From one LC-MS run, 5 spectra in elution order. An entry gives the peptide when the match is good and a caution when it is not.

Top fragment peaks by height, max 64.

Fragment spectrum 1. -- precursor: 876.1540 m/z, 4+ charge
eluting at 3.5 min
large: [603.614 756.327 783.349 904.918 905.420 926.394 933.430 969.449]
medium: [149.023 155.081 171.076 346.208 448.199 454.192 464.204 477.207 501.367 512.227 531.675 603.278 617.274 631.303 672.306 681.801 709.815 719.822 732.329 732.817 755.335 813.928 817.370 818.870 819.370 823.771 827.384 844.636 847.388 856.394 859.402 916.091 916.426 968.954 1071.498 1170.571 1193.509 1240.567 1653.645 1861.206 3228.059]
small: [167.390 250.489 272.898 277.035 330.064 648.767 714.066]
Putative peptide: GAP[+15.9949]GDRGEP[+15.9949]GPP[+15.9949]GPAGFAGPP[+15.9949]GADGQPGAKGEP[+15.9949]GDAGAK
How sure: 0.35
Alternative assignments: none of these, 0.65
Neutral mass: 3500.587 Da
Annotation: 346.208 -> y4, 631.303 -> y7, 817.370 -> y9, 1170.571 -> y13, 856.394 -> y19^2, 904.918 -> y20^2, 603.614 -> y20^3, 933.430 -> y21^2, 968.954 -> y22^2, 859.402 -> y29^3, 916.091 -> y31^3, 756.327 -> b8, 926.394 -> b10, 512.227 -> b11^2, 1193.509 -> b13, 709.815 -> b16^2, 783.349 -> b17^2, 818.870 -> b18^2, 847.388 -> b19^2, 672.306 -> b15-18^2, 155.081 -> int. GP, 171.076 -> int. P[+15.9949]G, 454.192 -> int. PP[+15.9949]GAD, 819.370 -> b18^2 13C, 905.420 -> y20^2 13C, 916.426 -> y31^3 13C

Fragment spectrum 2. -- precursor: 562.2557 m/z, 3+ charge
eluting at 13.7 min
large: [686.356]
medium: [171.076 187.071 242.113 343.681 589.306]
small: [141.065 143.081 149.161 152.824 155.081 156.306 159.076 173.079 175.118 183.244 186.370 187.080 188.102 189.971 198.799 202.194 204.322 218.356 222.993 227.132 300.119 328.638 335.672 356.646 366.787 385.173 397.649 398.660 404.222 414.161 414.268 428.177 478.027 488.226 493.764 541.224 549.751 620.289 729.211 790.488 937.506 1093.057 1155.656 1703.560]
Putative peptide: GEP[+15.9949]GAP[+15.9949]GENGTPGQTGAR
How sure: 0.40
Alternative assignments: none of these, 0.60
Neutral mass: 1683.745 Da
Annotation: 175.118 -> y1, 404.222 -> y4, 589.306 -> y6, 686.356 -> y7, 343.681 -> y7^2, 187.071 -> b2, 300.119 -> b3, 428.177 -> b5, 541.224 -> b6, 620.289 -> y13-18^2, 159.076 -> a2, 143.081 -> int. P[+15.9949]G-28, 155.081 -> int. PG, 171.076 -> int. P[+15.9949]G, 242.113 -> int. P[+15.9949]GA, 414.161 -> int. P[+15.9949]GEN

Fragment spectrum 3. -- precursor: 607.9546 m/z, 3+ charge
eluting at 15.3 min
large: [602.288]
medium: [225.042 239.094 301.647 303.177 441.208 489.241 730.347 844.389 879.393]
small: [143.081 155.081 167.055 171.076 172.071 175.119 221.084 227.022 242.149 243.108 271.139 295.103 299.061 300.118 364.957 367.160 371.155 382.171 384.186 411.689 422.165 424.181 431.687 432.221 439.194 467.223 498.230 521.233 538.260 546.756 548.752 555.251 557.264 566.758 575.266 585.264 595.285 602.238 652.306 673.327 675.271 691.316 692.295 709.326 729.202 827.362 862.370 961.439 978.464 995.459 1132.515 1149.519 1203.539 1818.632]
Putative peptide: GPPGESGREGAPGAEGSPGR
How sure: 0.85
Alternative assignments: none of these, 0.15
Neutral mass: 1820.842 Da | Stretches of unproven order: G1-P2, P3-A11, E15-G19
Annotation: 175.119 -> y1, 602.288 -> y6, 301.647 -> y6^2, 673.327 -> y7, 730.347 -> y8, 155.081 -> b2, 995.459 -> b11, 498.230 -> b11^2, 546.756 -> b12^2, 1149.519 -> b13, 575.266 -> b13^2, 585.264 -> y6-17, 441.208 -> y10-17^2, 566.758 -> b13-17^2, 1203.539 -> b14-17, 371.155 -> int. PGES

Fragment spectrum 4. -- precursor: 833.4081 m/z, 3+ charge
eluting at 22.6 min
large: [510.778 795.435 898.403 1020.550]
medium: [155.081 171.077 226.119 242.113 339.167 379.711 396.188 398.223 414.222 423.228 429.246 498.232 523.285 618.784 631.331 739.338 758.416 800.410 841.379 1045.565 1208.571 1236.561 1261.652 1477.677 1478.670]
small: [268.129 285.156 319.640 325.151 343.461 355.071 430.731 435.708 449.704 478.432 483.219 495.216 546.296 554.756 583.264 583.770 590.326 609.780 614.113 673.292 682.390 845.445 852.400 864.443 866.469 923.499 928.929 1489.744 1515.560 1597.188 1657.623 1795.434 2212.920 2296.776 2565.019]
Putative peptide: none found
Neutral mass: 2497.202 Da

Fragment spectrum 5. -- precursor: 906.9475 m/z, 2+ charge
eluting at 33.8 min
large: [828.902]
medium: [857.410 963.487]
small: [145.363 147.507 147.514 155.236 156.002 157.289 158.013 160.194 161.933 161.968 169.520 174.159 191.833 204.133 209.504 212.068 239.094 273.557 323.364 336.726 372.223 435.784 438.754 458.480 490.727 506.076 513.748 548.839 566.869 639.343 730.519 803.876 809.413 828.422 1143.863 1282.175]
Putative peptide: VGPP[+15.9949]GPSGNAGPP[+15.9949]GPP[+15.9949]GPAGK
How sure: 0.30
Alternative assignments: none of these, 0.70
Neutral mass: 1811.880 Da
Annotation: 204.133 -> y2, 372.223 -> y4, 639.343 -> y7, 809.413 -> y9, 963.487 -> y11, 828.902 -> y19^2, 857.410 -> y20^2

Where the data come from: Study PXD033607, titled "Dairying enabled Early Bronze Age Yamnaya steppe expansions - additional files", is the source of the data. The sample derives from Homo sapiens. Sample details: run type: blank. Digestion enzyme: trypsin. The mass spectrometer used was Q Exactive HF, with HCD as the fragmentation method.